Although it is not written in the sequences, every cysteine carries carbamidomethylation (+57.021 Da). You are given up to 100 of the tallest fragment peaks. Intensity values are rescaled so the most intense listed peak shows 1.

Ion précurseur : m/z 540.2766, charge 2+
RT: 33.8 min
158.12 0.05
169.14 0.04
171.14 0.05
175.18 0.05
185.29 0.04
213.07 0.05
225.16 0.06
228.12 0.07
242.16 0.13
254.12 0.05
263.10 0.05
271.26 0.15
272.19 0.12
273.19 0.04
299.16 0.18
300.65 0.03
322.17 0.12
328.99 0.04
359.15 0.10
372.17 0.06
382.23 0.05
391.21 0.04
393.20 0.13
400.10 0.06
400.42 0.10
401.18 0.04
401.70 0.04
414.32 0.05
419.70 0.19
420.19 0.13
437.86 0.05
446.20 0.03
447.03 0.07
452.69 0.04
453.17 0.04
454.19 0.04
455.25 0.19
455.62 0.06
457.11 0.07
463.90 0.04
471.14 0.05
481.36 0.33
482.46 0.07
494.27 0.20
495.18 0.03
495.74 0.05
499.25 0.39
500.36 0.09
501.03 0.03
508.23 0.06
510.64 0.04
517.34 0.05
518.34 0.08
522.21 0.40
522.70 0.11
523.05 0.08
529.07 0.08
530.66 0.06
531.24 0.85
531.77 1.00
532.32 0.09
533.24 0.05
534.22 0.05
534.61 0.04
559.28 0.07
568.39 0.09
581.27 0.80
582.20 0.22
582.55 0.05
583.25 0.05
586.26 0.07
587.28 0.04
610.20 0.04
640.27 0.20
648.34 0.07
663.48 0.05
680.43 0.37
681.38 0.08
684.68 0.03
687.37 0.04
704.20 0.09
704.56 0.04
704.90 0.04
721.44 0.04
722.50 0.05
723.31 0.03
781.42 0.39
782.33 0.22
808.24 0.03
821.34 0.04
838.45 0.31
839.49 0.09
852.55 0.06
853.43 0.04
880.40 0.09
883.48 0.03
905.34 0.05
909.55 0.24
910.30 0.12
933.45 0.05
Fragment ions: 158.12: y1-NH3 | 171.14: b2 | 175.18: y1 | 228.12: b3 | 271.26: a4 | 299.16: b4 | 322.17: y2 | 393.20: y3 | 455.25: y9²⁺ | 481.36: b6-H2O | 482.46: b6-H2O M+1 | 494.27: y4 | 495.18: y4 M+1 | 499.25: b6 | 500.36: b6 M+1 | 531.77: parent-H2O²⁺ | 568.39: b7-H2O | 581.27: y5 | 582.20: y5 M+1 | 586.26: b7 | 680.43: y6 | 681.38: y6 M+1 | 687.37: b8 | 781.42: y7 | 782.33: y7 M+1 | 909.55: y9
Peptide call: GIGATVSTAM[Oxidation]R 0.99
Modified residues: oxidation on M10
Molecular formula: C43H78N14O16S
Calculated mass: 1078.5441 Da
Intensity explained: 49%
Protein's organism: Prymnesium parvum
Measured neutral mass: 1078.539 Da

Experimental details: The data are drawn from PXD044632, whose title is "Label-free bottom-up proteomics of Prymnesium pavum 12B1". The sample was taken from Prymnesium parvum. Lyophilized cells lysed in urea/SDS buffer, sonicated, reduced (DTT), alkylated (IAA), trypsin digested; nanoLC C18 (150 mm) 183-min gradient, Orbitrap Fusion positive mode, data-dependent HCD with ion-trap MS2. Conditions of this sample: strain: 12B1; material: lyophilized cell pellet; extract: tryptic peptides (urea/SDS lysate). The digest was prepared with trypsin. Instrument: Orbitrap Fusion, CID. Expect fragment mass errors of up to 0.5 m/z.